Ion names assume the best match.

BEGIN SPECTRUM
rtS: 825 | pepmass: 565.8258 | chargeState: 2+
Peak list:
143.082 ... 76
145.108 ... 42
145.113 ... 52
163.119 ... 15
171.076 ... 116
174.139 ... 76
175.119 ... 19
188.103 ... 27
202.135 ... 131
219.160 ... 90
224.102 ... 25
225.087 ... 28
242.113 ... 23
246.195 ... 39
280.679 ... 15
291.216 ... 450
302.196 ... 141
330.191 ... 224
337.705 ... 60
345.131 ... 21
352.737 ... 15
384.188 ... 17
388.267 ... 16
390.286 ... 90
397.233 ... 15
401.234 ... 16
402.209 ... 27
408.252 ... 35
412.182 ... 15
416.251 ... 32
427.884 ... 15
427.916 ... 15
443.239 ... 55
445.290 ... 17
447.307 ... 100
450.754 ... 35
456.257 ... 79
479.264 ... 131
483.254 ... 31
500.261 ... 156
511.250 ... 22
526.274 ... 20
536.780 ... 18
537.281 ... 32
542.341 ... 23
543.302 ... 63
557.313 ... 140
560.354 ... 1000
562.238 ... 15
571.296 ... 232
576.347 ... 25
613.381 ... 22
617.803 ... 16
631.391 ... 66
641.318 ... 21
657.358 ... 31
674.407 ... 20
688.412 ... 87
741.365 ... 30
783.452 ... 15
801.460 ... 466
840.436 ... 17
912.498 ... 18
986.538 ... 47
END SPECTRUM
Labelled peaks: 291.216 is y1 | 390.286 is y2 | 447.307 is y3 | 560.354 is y4 | 280.679 is y4^2 | 631.391 is y5 | 688.412 is y6 | 801.460 is y7 | 401.234 is y7^2 | 202.135 is b1 | 330.191 is b2 | 443.239 is b3 | 500.261 is b4 | 571.296 is b5 | 741.365 is b7 | 840.436 is b8 | 542.341 is y4-H2O | 912.498 is y8-NH3 | 174.139 is a1 | 302.196 is a2 | 543.302 is a5 | 557.313 is precursor-NH3^2 | 143.082 is int. P[+15.9949]G-CO | 171.076 is int. P[+15.9949]G | 242.113 is int. QP[+15.9949] | 412.182 is int. P[+15.9949]GAP[+15.9949]G | 511.250 is int. P[+15.9949]GAP[+15.9949]GV
Peptide matches:
1. [+144.1021]-GQP[+15.9949]GAP[+15.9949]GVK[+144.1021] 0.90
PTMs: an iTRAQ 4-plex tag on the N-terminus, oxidation on P3, oxidation on P6 and an iTRAQ 4-plex tag on K9
Chemical formula: C43[13C]6H83N13[15N]2O15
Theoretical neutral mass: 1129.6335 Da
Mass error: +3.1 ppm
Intensity explained: 77%
Bonds covered: 8 of 8
From protein: Collagen alpha-2(I) chain (COL1A2, P08123)
Position in protein: 190-198
Taxon: Homo sapiens
Measured neutral mass: 1129.637 Da
Order not shown by the fragments: none

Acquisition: Sample from Homo sapiens. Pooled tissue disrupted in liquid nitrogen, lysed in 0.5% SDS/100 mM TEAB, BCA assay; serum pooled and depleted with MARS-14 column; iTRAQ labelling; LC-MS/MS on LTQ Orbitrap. Sample details: material: brain vessel tissue; groups in itraq mix: control and three intracranial aneurysm subgroups (pooled). The enzyme used for digestion was trypsin. Spectra from LTQ Orbitrap, fragmentation method HCD.